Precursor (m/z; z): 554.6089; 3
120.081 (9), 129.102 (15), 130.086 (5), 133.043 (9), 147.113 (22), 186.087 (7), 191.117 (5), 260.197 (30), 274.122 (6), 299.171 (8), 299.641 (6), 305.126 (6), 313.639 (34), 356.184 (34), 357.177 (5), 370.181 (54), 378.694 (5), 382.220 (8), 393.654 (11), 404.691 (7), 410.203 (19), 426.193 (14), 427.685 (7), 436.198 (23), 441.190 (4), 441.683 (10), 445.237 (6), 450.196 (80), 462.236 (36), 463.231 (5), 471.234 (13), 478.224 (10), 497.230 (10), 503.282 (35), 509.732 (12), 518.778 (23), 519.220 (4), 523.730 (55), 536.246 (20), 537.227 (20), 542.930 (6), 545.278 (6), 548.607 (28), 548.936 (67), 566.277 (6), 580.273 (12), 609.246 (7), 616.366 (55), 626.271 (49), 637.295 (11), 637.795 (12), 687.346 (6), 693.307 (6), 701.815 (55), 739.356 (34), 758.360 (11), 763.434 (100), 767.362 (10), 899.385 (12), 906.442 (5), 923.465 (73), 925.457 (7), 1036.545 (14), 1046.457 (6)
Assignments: 147.113 is y1, 260.197 is y2, 503.282 is y4, 616.366 is y5, 763.434 is y6, 382.220 is y6^2+, 923.465 is y7, 462.236 is y7^2+, 1036.545 is y8, 518.778 is y8^2+, 687.346 is y11^2+, 767.362 is y12^2+, 426.193 is b3, 497.230 is b4, 626.271 is b5, 313.639 is b5^2+, 739.356 is b6, 370.181 is b6^2+, 899.385 is b7, 450.196 is b7^2+, 1046.457 is b8, 523.730 is b8^2+, 580.273 is b9^2+, 637.295 is b10^2+, 701.815 is b11^2+, 758.360 is b12^2+, 129.102 is y1-H2O, 130.086 is y1-NH3, 906.442 is y7-NH3, 609.246 is b5-NH3, 305.126 is b5-NH3^2+, 441.190 is b7-H2O^2+, 441.683 is b7-NH3^2+, 693.307 is b11-NH3^2+, 548.607 is precursor-H2O^3+, 548.936 is precursor-NH3^3+, 274.122 is IC[+57.0215] internal, 357.177 is INE internal, 120.081 is imm F, 133.043 is imm C(cam), 637.795 is b10^2+ isotope
ID: KC[+57.0215]HAEIC[+57.0215]FINEIK
Conf.: almost certain, 99%
Observed mass: 1660.805 Da

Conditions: Recorded for this sample: run type: standard. Dissociation method: HCD. The peptides are synthetic standards.